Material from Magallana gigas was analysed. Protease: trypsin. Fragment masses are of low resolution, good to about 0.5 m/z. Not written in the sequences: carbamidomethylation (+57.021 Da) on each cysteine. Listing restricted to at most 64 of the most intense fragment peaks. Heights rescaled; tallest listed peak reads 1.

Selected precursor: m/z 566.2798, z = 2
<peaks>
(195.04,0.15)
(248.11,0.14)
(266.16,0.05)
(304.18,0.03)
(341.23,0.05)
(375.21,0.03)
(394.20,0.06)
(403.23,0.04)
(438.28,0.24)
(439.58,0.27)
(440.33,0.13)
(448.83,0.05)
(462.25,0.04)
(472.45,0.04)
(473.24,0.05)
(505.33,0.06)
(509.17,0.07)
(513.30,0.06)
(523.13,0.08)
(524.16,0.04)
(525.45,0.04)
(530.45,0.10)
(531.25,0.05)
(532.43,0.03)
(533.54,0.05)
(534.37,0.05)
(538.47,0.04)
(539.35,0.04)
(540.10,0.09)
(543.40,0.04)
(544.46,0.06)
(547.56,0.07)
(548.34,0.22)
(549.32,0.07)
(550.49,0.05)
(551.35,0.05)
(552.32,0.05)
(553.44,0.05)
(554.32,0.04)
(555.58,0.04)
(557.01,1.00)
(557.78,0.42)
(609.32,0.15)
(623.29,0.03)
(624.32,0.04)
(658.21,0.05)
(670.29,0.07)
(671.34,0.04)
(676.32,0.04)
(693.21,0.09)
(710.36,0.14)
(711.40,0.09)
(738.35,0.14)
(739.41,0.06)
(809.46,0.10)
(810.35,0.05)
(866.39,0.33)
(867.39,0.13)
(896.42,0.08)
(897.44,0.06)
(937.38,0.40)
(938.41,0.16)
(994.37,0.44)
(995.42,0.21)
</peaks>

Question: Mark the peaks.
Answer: {"375.21": "y3 +TVR", "462.25": "y4 +S", "609.32": "y5 +F", "738.35": "y6 +E", "809.46": "y7 +A", "866.39": "y8 +G", "937.38": "y9 +A", "994.37": "y10 +G", "195.04": "b2 +HG", "266.16": "b3 +A", "394.20": "b5 +GA", "523.13": "b6 +E", "670.29": "b7 +F", "248.11": "b3-H2O", "557.01": "precursor-H2O²⁺", "671.34": "b7 13C", "810.35": "y7 13C", "867.39": "y8 13C", "938.41": "y9 13C", "995.42": "y10 13C"}

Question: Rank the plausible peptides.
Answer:
- HGAGAEFSTVR (confidence 99%)

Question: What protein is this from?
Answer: 1-phosphatidylinositol-5-phosphate 4-kinase (A0A8W8M7W2), residues 382 to 392 (not unique: other genes encoding it, 1).

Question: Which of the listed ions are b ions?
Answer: b2, b3, b5, b6 and b7.